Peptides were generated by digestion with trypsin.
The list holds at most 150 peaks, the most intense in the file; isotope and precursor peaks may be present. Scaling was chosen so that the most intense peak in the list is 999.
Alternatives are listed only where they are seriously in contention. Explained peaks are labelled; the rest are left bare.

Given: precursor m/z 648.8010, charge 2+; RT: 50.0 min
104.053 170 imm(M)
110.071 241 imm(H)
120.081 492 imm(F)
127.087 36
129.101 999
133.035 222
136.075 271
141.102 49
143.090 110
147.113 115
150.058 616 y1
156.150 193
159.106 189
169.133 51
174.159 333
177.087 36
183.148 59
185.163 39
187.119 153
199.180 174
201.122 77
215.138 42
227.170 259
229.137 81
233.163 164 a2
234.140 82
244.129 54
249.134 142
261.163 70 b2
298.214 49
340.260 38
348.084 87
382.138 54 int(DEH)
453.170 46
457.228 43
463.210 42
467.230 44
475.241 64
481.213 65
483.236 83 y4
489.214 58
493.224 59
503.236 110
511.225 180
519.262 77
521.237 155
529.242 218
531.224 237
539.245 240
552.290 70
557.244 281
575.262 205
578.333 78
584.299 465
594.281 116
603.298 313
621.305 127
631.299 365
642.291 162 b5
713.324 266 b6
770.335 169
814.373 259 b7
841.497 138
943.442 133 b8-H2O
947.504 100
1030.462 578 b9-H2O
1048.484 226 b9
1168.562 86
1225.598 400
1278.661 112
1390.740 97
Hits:
1. LFDEHATFSVM - 99%
Modifications: none
Theoretical neutral mass: 1295.5856 Da
Error: +1.4 ppm
Matched intensity: 29%
Bonds covered: 6 of 10
Specificity: one end was not made by the enzyme
Residues whose order the peaks leave open: L1-F2, D3-H5, F8-S9